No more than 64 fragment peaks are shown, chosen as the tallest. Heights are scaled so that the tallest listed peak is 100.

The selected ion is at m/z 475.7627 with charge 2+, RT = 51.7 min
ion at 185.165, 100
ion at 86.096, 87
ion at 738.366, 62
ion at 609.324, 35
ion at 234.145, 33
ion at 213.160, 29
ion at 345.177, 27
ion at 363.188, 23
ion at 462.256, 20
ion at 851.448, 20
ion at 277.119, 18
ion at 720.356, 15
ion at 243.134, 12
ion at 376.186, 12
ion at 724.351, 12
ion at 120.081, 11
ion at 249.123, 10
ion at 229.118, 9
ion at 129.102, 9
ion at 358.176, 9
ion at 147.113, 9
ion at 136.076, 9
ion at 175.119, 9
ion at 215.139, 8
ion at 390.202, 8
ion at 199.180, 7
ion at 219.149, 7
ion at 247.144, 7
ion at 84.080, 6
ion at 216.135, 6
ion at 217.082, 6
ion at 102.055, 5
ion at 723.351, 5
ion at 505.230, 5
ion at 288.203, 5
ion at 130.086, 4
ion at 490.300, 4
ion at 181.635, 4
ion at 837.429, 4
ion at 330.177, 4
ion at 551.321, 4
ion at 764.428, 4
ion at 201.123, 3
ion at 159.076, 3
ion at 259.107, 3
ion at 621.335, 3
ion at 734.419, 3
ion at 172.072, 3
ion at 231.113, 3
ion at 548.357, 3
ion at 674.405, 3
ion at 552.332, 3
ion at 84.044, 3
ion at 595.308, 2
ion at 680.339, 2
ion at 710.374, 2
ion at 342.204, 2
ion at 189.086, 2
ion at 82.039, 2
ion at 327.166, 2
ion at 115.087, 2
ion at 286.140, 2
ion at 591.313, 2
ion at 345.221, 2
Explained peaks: {"147.113": "y1", "234.145": "y2", "363.188": "y3", "462.256": "y4", "609.324": "y5", "738.366": "y6", "851.448": "y7", "213.160": "b2", "342.204": "b3", "129.102": "y1-H2O", "130.086": "y1-NH3", "216.135": "y2-H2O", "345.177": "y3-H2O", "591.313": "y5-H2O", "720.356": "y6-H2O", "185.165": "a2", "189.086": "internal-ES-CO", "201.123": "internal-VE-CO", "215.139": "internal-LE-CO", "217.082": "internal-ES", "219.149": "internal-FV-CO", "229.118": "internal-VE", "243.134": "internal-LE", "247.144": "internal-FV", "249.123": "internal-EF-CO", "259.107": "internal-EF-H2O", "277.119": "internal-EF", "358.176": "internal-EFV-H2O", "376.186": "internal-EFV", "390.202": "internal-LEF", "505.230": "internal-EFVE", "84.044": "imm(E-H2O)", "84.080": "imm(K-NH3)", "86.096": "imm(L/I)", "102.055": "imm(E)", "120.081": "imm(F)"}
Putative peptide: VLEFVESK
Chance of being right: 0.99
Lower-ranked matches: none close
Elemental formula: C44H71N9O14; Error: -1.3 ppm; Matched intensity: 85%; Backbone bonds with an ion: 7 of 7; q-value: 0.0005; Observed mass: 949.511 Da

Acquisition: Species: Arabidopsis thaliana. Experimental condition: genotype: DCS3 overexpression (HA tag); treatment: immunoprecipitation bait DCS3 (HA tag). Proteolysis: trypsin. Peptides were fragmented with HCD and the spectra were recorded on Orbitrap Fusion.